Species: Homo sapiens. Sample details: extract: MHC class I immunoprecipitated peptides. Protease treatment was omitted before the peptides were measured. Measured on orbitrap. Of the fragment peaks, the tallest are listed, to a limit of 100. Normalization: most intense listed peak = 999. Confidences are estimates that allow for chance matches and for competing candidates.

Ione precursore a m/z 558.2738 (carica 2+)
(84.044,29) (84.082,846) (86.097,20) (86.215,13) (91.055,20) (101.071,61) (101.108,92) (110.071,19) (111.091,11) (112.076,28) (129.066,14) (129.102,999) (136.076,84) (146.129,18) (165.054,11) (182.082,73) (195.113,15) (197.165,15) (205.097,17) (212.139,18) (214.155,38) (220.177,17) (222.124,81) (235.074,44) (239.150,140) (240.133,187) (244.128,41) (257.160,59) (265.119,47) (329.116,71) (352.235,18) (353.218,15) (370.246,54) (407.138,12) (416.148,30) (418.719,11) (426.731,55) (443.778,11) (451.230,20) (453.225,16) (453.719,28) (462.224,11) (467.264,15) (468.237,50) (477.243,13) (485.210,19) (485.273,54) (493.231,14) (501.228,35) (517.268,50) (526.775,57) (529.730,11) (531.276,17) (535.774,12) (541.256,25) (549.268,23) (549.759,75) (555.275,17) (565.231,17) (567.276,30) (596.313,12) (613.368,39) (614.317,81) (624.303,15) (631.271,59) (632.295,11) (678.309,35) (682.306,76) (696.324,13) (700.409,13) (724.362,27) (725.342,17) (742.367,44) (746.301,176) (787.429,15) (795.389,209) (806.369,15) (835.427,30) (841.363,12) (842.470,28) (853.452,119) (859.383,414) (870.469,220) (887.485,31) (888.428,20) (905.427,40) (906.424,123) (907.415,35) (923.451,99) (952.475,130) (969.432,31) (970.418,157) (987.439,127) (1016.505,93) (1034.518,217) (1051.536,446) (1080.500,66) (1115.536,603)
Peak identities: 182.08 y_1+ +Y; 329.12 y_2+ +M(ox); 416.15 y_3+ +S; 631.27 y_5+ +KS; 746.30 y_6+ +D; 859.38 y_7+ +I; 987.44 y_8+ +Q; 257.16 b_2+ +KQ; 370.25 b_3+ +I; 485.27 b_4+ +D; 613.37 b_5+ +K; 700.41 b_6+ +S; 787.43 b_7+ +S; 265.12 y_2-CH4SO+; 567.28 y_5-CH4SO+; 682.31 y_6-CH4SO+; 795.39 y_7-CH4SO+; 841.36 y_7-H2O+; 923.45 y_8-CH4SO+; 969.43 y_8-H2O+; 970.42 y_8-NH3+; 239.15 b_2-H2O+; 240.13 b_2-NH3+; 352.24 b_3-H2O+; 353.22 b_3-NH3+; 467.26 b_4-H2O+; 468.24 b_4-NH3+; 870.47 b_8-CH4SO+; 101.11 a_1+; 549.27 precursor-H2O++; 549.76 precursor-NH3++; 1115.54 precursor+; 84.04 immonium Q-NH3; 84.08 immonium K-NH3; 86.10 immonium L/I; 101.07 immonium Q; 136.08 immonium Y
Ranking:
1) KQIDKSSM(ox)Y (99%)
Modifications: oxidation on M8; Elemental formula: C47H78N12O17S; Calculated monoisotopic mass: 1114.5329 Da; Precursor error: +0.2 ppm; Share of listed intensity explained: 55%; Bond coverage: 8 of 8; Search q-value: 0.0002; Protein: Cytochrome P450 4V2 (CYP4V2, Q6ZWL3); Organism: Homo sapiens; Observed mass: 1114.533 Da